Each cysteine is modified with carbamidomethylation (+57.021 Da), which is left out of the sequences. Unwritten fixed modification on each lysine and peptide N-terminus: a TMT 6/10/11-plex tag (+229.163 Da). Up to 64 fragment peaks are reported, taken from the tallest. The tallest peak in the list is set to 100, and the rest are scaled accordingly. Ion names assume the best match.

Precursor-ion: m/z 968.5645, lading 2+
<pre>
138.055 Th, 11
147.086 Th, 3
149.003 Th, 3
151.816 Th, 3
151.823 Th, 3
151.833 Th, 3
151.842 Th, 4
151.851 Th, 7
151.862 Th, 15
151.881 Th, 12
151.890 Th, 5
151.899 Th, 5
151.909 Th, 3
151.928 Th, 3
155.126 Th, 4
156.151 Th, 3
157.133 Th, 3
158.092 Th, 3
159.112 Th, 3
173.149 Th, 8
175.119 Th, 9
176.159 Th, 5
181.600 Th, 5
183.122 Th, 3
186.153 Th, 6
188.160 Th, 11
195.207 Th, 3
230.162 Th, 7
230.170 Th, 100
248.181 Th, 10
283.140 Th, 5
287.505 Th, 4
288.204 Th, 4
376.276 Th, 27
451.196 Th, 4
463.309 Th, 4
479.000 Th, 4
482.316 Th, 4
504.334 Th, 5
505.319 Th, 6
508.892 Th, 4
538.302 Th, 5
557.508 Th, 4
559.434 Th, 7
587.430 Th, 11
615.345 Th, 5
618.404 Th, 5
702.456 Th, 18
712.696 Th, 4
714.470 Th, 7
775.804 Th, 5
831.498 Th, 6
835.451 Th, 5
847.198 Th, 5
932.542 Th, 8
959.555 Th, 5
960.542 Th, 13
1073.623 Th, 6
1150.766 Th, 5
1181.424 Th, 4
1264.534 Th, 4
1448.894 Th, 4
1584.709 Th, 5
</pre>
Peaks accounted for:
ion	m/z
y1 +K	376.276
y2 +E	505.319
y3 +L	618.404
b1 +K	587.430
b2 +D	702.456
b3 +E	831.498
b4 +E	960.542
b5 +L	1073.623
b7-H2O^2	615.345
a1	559.434
a4	932.542
precursor-H2O^2	959.555
cleaved tag	230.170
Best match: KDEELSSALEK
Reliability: confident
Not ruled out: none found
PTMs: only the fixed ones
Elemental formula: C76[13C]12H149N16[15N]3O28
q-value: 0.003
Order not shown by the fragments: S6-A8

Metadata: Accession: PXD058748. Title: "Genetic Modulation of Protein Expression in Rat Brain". Sample origin: Rattus norvegicus. Cleavage enzyme: trypsin. The instrument was Orbitrap Fusion, and the fragmentation method was HCD.